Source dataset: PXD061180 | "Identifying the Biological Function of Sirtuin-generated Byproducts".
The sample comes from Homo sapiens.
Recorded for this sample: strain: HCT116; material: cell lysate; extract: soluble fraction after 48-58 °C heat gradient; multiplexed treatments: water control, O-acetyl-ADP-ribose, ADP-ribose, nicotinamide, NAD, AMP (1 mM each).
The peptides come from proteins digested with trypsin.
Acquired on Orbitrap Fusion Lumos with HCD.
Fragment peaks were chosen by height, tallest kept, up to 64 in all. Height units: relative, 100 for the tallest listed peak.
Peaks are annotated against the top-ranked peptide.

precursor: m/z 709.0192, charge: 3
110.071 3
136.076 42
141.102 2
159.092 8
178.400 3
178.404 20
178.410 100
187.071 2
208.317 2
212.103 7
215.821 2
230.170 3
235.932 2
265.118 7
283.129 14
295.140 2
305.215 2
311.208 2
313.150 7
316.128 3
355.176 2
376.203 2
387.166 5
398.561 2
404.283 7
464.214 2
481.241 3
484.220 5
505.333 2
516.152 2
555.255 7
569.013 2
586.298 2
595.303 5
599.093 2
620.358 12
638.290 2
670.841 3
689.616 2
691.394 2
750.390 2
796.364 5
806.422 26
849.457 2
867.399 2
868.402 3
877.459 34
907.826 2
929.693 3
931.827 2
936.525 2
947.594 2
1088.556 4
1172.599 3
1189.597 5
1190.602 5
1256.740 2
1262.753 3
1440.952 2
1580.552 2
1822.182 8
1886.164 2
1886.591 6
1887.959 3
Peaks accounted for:
283.129 y(2) +YT
404.283 b(1) +[TMTpro]-V
505.333 b(2) +T
620.358 b(3) +D
691.394 b(4) +A
806.422 b(5) +D
877.459 b(6) +A
1088.556 b(8) +PN
1189.597 b(9) +T
265.118 y(2)-H2O
295.140 internal-PNT-H2O
313.150 internal-PNT
355.176 internal-PAW
387.166 internal-AWE
481.241 internal-PNTPA
484.220 internal-PAWE
555.255 internal-PAWEA
136.076 imm Y
159.092 imm W
305.215 cleaved tag
1190.602 b(9) M+1
Peptide: [TMTpro]-VTDADAPNTPAWEAVYT
Match confidence: 99%
Modified residues: a TMTpro tag on the N-terminus | Backbone bonds with an ion: 9 of 16 | From protein: Cadherin-1 (CDH1, P12830) | Precursor neutral mass: 2124.036 Da | Termini: one end was not made by the enzyme | Order not shown by the fragments: P7-N8, P10-V15, Y16-T17